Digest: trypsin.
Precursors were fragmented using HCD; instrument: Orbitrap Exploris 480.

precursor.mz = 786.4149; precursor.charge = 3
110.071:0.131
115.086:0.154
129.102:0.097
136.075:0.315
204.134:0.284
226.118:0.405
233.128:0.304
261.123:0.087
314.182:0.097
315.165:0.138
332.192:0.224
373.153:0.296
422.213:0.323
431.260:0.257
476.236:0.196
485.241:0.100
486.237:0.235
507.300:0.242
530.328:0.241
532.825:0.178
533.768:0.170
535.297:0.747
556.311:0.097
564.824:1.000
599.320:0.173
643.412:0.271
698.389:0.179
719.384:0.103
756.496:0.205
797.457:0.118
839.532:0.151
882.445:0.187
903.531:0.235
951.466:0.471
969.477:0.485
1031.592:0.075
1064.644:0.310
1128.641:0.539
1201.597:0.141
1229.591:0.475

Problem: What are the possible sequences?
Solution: NGLHLPSYSPYPQM[+15.9949]IIVVQGK - 0.99

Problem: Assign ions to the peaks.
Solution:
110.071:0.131 H immonium
115.086:0.154 unknown
129.102:0.097 y1-H2O+
136.075:0.315 Y immonium
204.134:0.284 y2+
226.118:0.405 internal-PQ
233.128:0.304 internal-PY-CO
261.123:0.087 internal-PY
314.182:0.097 y3-H2O+
315.165:0.138 y3-NH3+
332.192:0.224 y3+
373.153:0.296 internal-PQM[+15.9949]
422.213:0.323 b4+
431.260:0.257 y4+
476.236:0.196 b9-H2O++
485.241:0.100 b9++
486.237:0.235 internal-PYPQ
507.300:0.242 a5+
530.328:0.241 y5+
532.825:0.178 y10-CH4SO++
533.768:0.170 b10++
535.297:0.747 b5+
556.311:0.097 y10-NH3++
564.824:1.000 y10++
599.320:0.173 internal-PQM[+15.9949]II
643.412:0.271 y6+
698.389:0.179 internal-PQM[+15.9949]IIV
719.384:0.103 b7+
756.496:0.205 y7+
797.457:0.118 unknown
839.532:0.151 y8-CH4SO+
882.445:0.187 b8+
903.531:0.235 y8+
951.466:0.471 b9-H2O+
969.477:0.485 b9+
1031.592:0.075 y9+
1064.644:0.310 y10-CH4SO+
1128.641:0.539 y10+
1201.597:0.141 a11+
1229.591:0.475 b11+

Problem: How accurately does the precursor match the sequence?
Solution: The m/z should be 786.4156 in theory, so the error is -0.9 ppm.

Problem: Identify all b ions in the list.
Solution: b4, b5, b7, b8, b9, b10 and b11.